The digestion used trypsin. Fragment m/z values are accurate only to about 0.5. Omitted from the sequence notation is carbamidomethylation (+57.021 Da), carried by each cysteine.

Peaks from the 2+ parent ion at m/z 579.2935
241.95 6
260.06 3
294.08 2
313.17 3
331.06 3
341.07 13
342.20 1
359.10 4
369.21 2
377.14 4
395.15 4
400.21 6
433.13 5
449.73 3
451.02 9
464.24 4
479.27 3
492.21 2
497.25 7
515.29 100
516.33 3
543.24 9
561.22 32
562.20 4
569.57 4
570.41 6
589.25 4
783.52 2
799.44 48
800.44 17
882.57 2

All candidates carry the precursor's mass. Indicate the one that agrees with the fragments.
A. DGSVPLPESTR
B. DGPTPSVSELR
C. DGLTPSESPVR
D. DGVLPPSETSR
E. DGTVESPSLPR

A, sequence DGSVPLPESTR.

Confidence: 99%
Ion assignments: 241.95 b3-H2O | 260.06 b3 | 331.06 a4 | 341.07 b4-H2O | 359.10 b4 | 400.21 y7(2+) | 449.73 y8(2+) | 492.21 y4 | 570.41 parent-H2O(2+) | 589.25 y5 | 799.44 y7 | 800.44 y7 M+1